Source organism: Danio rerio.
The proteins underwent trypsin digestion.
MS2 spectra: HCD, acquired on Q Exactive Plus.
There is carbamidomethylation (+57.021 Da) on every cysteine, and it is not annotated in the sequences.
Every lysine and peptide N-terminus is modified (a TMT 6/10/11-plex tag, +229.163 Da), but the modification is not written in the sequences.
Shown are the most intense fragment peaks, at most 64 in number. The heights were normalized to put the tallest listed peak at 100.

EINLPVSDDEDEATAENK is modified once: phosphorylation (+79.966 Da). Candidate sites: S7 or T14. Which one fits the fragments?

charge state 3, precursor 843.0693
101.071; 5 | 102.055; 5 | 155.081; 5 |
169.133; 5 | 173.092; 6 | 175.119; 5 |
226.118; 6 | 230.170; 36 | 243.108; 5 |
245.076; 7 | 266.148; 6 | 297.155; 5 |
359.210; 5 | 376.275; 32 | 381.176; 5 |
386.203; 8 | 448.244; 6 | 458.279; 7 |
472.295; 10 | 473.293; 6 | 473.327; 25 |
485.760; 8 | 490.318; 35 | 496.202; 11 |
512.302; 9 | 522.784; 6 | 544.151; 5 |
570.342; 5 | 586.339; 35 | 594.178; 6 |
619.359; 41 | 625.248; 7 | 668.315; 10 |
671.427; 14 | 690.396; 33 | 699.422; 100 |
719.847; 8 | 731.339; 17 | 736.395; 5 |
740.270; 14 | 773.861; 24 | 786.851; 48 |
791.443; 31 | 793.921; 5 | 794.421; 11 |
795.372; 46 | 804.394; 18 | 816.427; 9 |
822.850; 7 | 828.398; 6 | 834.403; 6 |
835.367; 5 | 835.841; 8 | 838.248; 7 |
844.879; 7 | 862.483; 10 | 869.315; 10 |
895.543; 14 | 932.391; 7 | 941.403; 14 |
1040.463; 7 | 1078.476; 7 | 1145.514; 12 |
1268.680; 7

The peptide is EINLPVS[Phospho]DDEDEATAENK, with the modification on S7. On the basis of y5 at 791.443 and y6 at 862.483, the site that fits is S7, not T14.

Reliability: very strong, 99%
Fragment assignments:
imm(E) 102.055
whole tag 230.170
b1 359.210
y1 376.275
b2 472.295
y2-NH3 473.293
y2 490.318
b3 586.339
int PVS[Phospho]DD 594.178
y3 619.359
a4 671.427
y4 690.396
b4 699.422
y5 791.443
y6 862.483
b6 895.543